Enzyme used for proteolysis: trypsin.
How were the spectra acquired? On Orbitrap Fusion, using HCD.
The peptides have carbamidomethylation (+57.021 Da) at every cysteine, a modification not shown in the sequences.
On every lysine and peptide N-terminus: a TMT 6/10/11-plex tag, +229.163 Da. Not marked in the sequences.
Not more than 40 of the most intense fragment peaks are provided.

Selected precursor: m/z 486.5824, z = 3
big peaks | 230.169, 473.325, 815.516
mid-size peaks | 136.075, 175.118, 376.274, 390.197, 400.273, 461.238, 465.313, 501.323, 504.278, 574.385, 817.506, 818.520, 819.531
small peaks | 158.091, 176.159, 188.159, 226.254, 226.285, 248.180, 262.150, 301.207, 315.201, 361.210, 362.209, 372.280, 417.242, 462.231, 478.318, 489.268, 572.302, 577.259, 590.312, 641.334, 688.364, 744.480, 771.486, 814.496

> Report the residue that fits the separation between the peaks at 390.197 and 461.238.
The distance between the peaks is 71.041, which fits the residue mass of alanine (A), 71.037.

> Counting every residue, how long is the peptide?
It has 10 residues.

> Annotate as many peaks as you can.
y1: 175.118
y3: 417.242
y4: 504.278
y5: 641.334
b1: 390.197
b2: 461.238
b4: 688.364
y1-NH3: 158.091
a1: 362.209
intact tag: 230.169

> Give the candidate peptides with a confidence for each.
* CALNEHSLER | 0.99